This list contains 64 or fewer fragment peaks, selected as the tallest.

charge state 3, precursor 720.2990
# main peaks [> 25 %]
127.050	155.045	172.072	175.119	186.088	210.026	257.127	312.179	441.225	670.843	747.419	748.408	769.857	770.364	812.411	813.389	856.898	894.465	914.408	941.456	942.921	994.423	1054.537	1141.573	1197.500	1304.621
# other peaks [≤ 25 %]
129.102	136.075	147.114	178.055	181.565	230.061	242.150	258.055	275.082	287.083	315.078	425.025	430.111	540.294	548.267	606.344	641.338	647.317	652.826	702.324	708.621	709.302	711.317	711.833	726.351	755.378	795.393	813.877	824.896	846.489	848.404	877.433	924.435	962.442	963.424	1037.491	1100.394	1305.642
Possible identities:
#1 GNCGDSSSM(ox)YSLEGNTVEHR 0.99
Formula: C84H131N27O36S2
Monoisotopic mass: 2157.8691 Da
Bonds covered: 17 of 19
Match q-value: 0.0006
Protein: Mucin-5AC (MUC5AC, P98088)
Residues: 5559-5578
Order not fixed by the main ion series: G1-N2
Peak labels:
immonium Y: 136.075
b2-NH3: 155.045
b2: 172.072
y1: 175.119
b3-NH3: 258.055
b3: 275.082
y2: 312.179
b4-NH3: 315.078
b5-NH3: 430.111
y3: 441.225
y4: 540.294
y5: 641.338
y11(2+): 652.826
y12(2+): 726.351
y6: 755.378
y13(2+): 769.857
y13(2+)+i: 770.364
y7-NH3: 795.393
y7: 812.411
y15-CH4SO(2+): 824.896
y15(2+): 856.898
y16(2+): 914.408
y8-NH3: 924.435
y8: 941.456
y17(2+): 942.921
y18(2+): 994.423
y9-NH3: 1037.491
y9: 1054.537
y10: 1141.573
y11: 1304.621

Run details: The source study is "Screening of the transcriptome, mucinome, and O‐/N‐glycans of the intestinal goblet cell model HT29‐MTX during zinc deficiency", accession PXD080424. Sample source (organism): Homo sapiens. Proteolysis: trypsin. Note that the data were acquired on Orbitrap Eclipse with HCD fragmentation.